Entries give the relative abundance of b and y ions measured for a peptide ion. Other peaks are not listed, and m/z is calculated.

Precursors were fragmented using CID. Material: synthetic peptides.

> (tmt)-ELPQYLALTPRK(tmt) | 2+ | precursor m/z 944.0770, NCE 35
359.213  34 <b1>
376.276  41 <y1>
472.297  46 <b2>
569.350  5 <b3>
629.430  24 <y3>
697.408  12 <b4>
708.432  17 <y10^2+>
730.477  20 <y4>
756.443  12 <b11^2+>
764.974  46 <y11^2+>
843.561  15 <y5>
860.472  20 <b5>
914.598  22 <y6>
973.556  15 <b6>
1027.682  20 <y7>
1044.593  15 <b7>
1157.677  20 <b8>
1190.746  15 <y8>
1258.724  12 <b9>
1318.804  5 <y9>
1415.857  100 <y10>
1511.878  27 <b11>
1528.941  22 <y11>

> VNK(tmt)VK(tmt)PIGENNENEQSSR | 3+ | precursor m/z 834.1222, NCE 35
477.242  12 <y4>
482.210  2 <y8^2+>
514.355  100 <b5^2+>
539.231  5 <y9^2+>
562.881  8 <b6^2+>
571.377  18 <b3>
603.753  5 <y10^2+>
606.284  10 <y5>
619.423  38 <b7^2+>
632.263  5 <y11^2+>
647.934  12 <b8^2+>
670.445  20 <b4>
712.456  43 <b9^2+>
720.327  30 <y6>
737.332  20 <y13^2+>
769.477  35 <b10^2+>
826.498  8 <b11^2+>
849.370  5 <y7>
891.020  30 <b12^2+>
915.961  27 <y14^2+>
948.041  18 <b13^2+>
963.413  10 <y8>
965.495  10 <y15^2+>
1012.562  35 <b14^2+>
1027.703  20 <b5>
1076.592  18 <b15^2+>
1077.456  22 <y9>
1120.108  5 <b16^2+>
1124.756  2 <b6>
1144.124  5 <y16^2+>
1163.624  35 <b17^2+>
1201.145  5 <y17^2+>
1206.498  5 <y10>
1237.840  5 <b7>
1263.520  32 <y11>
1376.604  2 <y12>
1423.904  2 <b9>
1473.656  52 <y13>

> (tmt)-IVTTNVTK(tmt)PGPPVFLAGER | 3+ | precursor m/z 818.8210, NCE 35
343.254  14 <b1>
361.183  1 <y3>
432.220  2 <y4>
442.323  10 <b2>
493.277  3 <y9^2+>
543.370  6 <b3>
545.304  2 <y5>
570.314  1 <y11^2+>
644.418  29 <b4>
658.421  58 <b8^2+>
692.373  5 <y6>
706.948  3 <b9^2+>
735.458  18 <b10^2+>
748.943  10 <y12^2+>
758.461  12 <b5>
783.985  2 <b11^2+>
791.441  2 <y7>
799.467  13 <y13^2+>
849.001  8 <y14^2+>
857.529  13 <b6>
882.045  10 <b13^2+>
888.494  6 <y8>
906.022  8 <y15^2+>
955.579  15 <b14^2+>
956.546  10 <y16^2+>
958.577  9 <b7>
985.547  12 <y9>
1007.070  21 <y17^2+>
1012.121  9 <b15^2+>
1042.568  10 <y10>
1047.640  9 <b16^2+>
1056.604  44 <y18^2+>
1076.151  3 <b17^2+>
1139.621  100 <y11>
1140.672  71 <b18^2+>
1315.835  6 <b8>
1496.879  2 <y12>
1597.926  2 <y13>